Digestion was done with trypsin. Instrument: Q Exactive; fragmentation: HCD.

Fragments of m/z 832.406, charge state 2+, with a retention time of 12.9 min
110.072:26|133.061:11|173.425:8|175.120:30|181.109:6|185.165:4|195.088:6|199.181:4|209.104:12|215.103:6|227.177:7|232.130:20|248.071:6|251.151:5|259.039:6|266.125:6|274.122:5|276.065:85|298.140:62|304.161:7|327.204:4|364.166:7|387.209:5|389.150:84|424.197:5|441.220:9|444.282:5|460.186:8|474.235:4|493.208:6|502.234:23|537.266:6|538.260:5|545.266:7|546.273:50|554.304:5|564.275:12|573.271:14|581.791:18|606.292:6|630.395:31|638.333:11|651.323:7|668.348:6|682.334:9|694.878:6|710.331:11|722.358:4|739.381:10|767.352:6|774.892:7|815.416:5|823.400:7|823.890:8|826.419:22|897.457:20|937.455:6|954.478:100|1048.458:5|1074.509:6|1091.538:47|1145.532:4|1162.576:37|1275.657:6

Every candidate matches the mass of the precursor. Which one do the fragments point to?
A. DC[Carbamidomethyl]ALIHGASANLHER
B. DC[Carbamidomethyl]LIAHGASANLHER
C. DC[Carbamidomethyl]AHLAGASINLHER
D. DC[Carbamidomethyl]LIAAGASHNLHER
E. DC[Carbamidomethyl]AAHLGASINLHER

Result: B, DC[Carbamidomethyl]LIAHGASANLHER.

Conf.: confident
Peak annotations:
- immonium H, 110.072
- y1, 175.120
- internal AH-28, 181.109
- internal HG, 195.088
- internal LI-28, 199.181
- internal AH, 209.104
- internal LI, 227.177
- a2, 248.071
- internal LH, 251.151
- internal AHG, 266.125
- internal C[Carbamidomethyl]L, 274.122
- b2, 276.065
- y2, 304.161
- internal C[Carbamidomethyl]LI, 387.209
- b3, 389.150
- y3-17, 424.197
- y3, 441.220
- b4, 502.234
- y10-18(2+), 537.266
- y10(2+), 546.273
- y4, 554.304
- b5, 573.271
- y11(2+), 581.791
- y12(2+), 638.333
- y5-17, 651.323
- y5, 668.348
- a6, 682.334
- y13(2+), 694.878
- b6, 710.331
- y6-17, 722.358
- y6, 739.381
- b7, 767.352
- y14(2+), 774.892
- precursor-18(2+), 823.400
- precursor-17(2+), 823.890
- y7, 826.419
- y8, 897.457
- y9-17, 937.455
- y9, 954.478
- y10-17, 1074.509
- y10, 1091.538
- y11, 1162.576
- y12, 1275.657